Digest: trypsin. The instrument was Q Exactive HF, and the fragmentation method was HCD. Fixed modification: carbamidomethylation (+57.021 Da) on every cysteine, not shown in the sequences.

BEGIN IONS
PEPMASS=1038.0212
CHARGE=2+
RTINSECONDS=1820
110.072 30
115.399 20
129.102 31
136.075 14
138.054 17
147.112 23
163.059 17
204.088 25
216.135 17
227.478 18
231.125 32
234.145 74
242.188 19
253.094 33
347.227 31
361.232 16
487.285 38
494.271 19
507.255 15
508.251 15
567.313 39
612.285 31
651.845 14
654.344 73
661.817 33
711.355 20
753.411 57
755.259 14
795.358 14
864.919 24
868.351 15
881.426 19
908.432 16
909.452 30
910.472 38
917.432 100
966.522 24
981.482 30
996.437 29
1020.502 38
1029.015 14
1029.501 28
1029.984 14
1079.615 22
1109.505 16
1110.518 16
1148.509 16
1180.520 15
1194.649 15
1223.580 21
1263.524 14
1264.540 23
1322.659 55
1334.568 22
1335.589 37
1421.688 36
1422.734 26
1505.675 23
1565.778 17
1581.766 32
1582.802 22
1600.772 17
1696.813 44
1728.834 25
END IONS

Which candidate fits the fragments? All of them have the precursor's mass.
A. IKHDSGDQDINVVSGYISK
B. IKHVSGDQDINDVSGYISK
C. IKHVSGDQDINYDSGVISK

Candidate A: IKHDSGDQDINVVSGYISK.

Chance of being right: 99%
Labelled peaks: 110.072 -> imm. H, 129.102 -> y1-H2O, 136.075 -> imm. Y, 147.112 -> y1, 216.135 -> y2-H2O, 234.145 -> y2, 242.188 -> b2, 253.094 -> internal HD, 347.227 -> y3, 361.232 -> b3-H2O, 494.271 -> b4, 567.313 -> y5, 612.285 -> b11^2+, 654.344 -> y6, 661.817 -> b12^2+, 711.355 -> b13^2+, 753.411 -> y7, 864.919 -> b16^2+, 881.426 -> b8, 908.432 -> y17-H2O^2+, 917.432 -> y17^2+, 966.522 -> y9, 981.482 -> y18^2+, 996.437 -> b9, 1029.015 -> prec-H2O^2+, 1029.501 -> prec-NH3^2+, 1079.615 -> y10, 1109.505 -> b10, 1110.518 -> b10 iso1, 1194.649 -> y11, 1223.580 -> b11, 1322.659 -> b12, 1421.688 -> b13, 1565.778 -> b15, 1581.766 -> y15, 1696.813 -> y16, 1728.834 -> b16